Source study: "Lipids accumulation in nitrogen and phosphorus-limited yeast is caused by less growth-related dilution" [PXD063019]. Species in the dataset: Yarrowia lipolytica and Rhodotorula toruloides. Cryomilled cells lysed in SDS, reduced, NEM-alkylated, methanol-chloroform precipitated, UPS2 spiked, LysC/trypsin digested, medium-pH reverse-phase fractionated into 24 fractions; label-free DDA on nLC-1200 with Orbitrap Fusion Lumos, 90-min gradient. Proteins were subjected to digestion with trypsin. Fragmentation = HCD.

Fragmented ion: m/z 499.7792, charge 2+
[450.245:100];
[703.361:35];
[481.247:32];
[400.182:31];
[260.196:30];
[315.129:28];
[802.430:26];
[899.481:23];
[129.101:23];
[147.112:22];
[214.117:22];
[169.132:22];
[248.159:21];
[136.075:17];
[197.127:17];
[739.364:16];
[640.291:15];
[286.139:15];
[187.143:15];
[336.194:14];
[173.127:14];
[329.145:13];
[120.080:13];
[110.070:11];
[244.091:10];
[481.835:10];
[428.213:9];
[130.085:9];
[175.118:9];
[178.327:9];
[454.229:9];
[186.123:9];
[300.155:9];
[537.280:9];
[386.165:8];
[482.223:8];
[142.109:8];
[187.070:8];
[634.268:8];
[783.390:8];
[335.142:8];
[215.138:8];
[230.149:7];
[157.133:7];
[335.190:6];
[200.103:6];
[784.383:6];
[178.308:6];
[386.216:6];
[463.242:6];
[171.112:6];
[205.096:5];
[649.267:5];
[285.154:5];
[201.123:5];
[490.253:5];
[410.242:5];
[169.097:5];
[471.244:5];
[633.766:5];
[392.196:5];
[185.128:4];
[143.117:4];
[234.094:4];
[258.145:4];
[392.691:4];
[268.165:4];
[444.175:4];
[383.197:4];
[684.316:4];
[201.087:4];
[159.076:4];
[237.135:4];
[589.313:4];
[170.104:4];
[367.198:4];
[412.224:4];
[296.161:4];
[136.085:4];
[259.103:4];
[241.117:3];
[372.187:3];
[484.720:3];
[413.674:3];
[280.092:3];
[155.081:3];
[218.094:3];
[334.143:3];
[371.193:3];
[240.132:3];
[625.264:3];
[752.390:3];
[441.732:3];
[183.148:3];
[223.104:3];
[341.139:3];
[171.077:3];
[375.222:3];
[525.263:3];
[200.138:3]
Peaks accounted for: {"y1": 147.112, "y2": 260.196, "y3": 375.222, "y4": 490.253, "y5": 589.313, "y6": 703.361, "y7": 802.430, "y8": 899.481, "y8^2": 450.245, "b2": 197.127, "b4": 410.242, "b7": 739.364, "y1-H2O": 129.101, "y1-NH3": 130.085, "y8-NH3^2": 441.732, "a2": 169.132, "int. NVD": 329.145, "int. VNVD": 428.213, "int. NVDD": 444.175, "int. PVNVD": 525.263, "int. PVNVDD": 640.291}
Best match: VPVNVDDLK
Certainty: firm
Modified residues: none
Chemical formula: C44H75N11O15
Theoretical neutral mass: 997.5444 Da
Share of listed intensity explained: 40%
Backbone bonds with an ion: 8 of 8
Neutral mass: 997.544 Da